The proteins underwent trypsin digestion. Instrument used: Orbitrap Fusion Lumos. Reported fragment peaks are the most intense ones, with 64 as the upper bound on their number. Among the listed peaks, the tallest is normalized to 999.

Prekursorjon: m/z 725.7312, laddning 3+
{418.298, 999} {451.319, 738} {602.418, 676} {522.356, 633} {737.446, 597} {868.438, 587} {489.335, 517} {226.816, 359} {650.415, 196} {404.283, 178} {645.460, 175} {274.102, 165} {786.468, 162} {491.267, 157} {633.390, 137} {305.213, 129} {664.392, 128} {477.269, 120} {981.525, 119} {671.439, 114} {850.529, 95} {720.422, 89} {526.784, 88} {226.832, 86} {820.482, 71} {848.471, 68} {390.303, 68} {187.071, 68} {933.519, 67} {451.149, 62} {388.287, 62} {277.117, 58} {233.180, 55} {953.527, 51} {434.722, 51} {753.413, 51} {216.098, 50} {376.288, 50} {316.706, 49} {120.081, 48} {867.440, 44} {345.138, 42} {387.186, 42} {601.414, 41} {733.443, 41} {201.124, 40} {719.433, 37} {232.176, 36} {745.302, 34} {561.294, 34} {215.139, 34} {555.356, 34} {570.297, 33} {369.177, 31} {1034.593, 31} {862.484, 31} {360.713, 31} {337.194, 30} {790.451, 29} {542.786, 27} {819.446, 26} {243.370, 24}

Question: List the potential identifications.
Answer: (tmtpro)-LALC(triox)DIASGEISQAK(tmtpro) (confidence 90%)

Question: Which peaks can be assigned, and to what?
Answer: 187.071 -> internal GE, 201.124 -> internal IS, 216.098 -> internal SQ, 274.102 -> internal SGE, 305.213 -> cleaved tag, 345.138 -> internal ASGE, 360.713 -> y4-NH3++, 387.186 -> internal DIAS, 390.303 -> a1, 418.298 -> b1, 451.149 -> internal ALC(triox)D, 451.319 -> y1, 489.335 -> b2, 522.356 -> y2, 602.418 -> b3, 633.390 -> y3-NH3, 650.415 -> y3, 719.433 -> y4-H2O, 720.422 -> y4-NH3, 737.446 -> y4, 753.413 -> b4, 850.529 -> y5, 868.438 -> b5, 953.527 -> a6, 981.525 -> b6

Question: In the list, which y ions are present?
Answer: y1, y2, y3, y4 and y5.

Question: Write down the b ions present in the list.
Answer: b1, b2, b3, b4, b5 and b6.

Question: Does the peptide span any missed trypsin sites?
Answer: No, none.

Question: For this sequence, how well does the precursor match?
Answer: From the calculated m/z, 725.7323, an error of -1.5 ppm follows.